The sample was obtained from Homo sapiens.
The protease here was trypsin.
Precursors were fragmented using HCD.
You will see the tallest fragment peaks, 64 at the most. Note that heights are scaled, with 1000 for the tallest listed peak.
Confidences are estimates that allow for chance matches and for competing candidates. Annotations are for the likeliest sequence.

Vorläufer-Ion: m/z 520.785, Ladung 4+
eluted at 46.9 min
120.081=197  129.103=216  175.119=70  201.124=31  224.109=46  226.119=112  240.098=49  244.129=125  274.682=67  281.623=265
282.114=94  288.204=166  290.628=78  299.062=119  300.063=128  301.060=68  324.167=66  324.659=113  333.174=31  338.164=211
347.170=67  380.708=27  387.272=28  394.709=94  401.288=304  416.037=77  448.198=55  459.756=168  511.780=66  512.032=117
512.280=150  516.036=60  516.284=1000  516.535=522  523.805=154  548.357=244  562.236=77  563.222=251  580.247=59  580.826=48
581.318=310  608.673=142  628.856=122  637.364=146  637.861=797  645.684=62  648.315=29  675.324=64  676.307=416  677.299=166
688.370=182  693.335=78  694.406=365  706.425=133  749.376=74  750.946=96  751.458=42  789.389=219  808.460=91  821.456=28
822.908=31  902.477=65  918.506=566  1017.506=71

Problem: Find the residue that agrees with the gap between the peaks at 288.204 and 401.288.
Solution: A gap of 113.084 fits leucine or isoleucine (L/I), residue mass 113.084.

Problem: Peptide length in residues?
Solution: The peptide has 18 residues.

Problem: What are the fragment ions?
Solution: y1 (175.119), y2 (288.204), y3 (401.288), y4 (548.357), y4++ (274.682), y6 (706.425), y7 (821.456), y8 (918.506), y8++ (459.756), y9++ (523.805), y10++ (581.318), y11++ (637.861), y12++ (694.406), y13++ (750.946), y14++ (808.460), y16+++ (608.673), b5 (580.247), b5++ (290.628), b6 (693.335), b6++ (347.170), y11-H2O++ (628.856), b2-NH3 (240.098), b4-NH3 (448.198), b4-H2O++ (224.109), b5-H2O (562.236), b5-NH3 (563.222), b5-H2O++ (281.623), b5-NH3++ (282.114), b6-H2O (675.324), b6-NH3 (676.307), b6-H2O++ (338.164), b7-NH3 (789.389), b7-H2O++ (394.709), b8-NH3 (902.477), b9-NH3 (1017.506), precursor-H2O++++ (516.284), precursor-NH3++++ (516.535), int N[+0.9840]K (244.129), immonium F (120.081)

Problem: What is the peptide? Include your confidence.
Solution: QQAHDLLIN[+0.9840]KPDGTFLLR - 99%